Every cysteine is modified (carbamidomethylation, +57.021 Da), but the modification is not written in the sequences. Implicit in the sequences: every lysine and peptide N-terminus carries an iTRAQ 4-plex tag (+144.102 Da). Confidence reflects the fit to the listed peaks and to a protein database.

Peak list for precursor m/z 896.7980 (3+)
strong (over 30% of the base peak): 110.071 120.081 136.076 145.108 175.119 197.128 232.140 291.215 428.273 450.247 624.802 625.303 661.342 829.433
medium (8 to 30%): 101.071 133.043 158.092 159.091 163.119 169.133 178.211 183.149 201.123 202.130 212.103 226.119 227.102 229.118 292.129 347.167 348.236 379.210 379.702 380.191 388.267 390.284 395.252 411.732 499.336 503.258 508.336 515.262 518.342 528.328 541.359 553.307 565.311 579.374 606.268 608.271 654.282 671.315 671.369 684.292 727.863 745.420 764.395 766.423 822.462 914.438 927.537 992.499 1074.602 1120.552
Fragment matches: 175.119 -> y_1 +R, 232.140 -> y_2 +G, 347.167 -> y_3 +N[Deamidated], 654.282 -> y_6 +GSY, 914.438 -> y_8 +FL, 395.252 -> b_2 +LH, 508.336 -> b_3 +I, 579.374 -> b_4 +A, 822.462 -> b_6 +QD, 411.732 -> b_6++, 158.092 -> y_1-NH3, 450.247 -> int(HIAQ), 101.071 -> Imm-Q, 110.071 -> Imm-H, 120.081 -> Imm-F, 136.076 -> Imm-Y, 145.108 -> intact tag
Putative IDs: {"LHIAQDINQENLQLFLGSYN[Deamidated]GR": "probable, 90%"}
Molecular formula: C116[13C]3H186N33[15N]O37
Theoretical neutral mass: 2687.3789 Da
Precursor error: -2.5 ppm
Share of listed intensity explained: 35%
Backbone bonds with an ion: 9 of 21
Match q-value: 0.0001
Taxon: Mus musculus
Observed mass: 2687.372 Da

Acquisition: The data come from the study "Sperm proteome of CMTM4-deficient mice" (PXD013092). Biological source: Mus musculus. Sample details: material: sperm; itraq mix: Cmtm4 knockout and wild type. Proteins were proteolysed with trypsin. Instrument used: Q Exactive.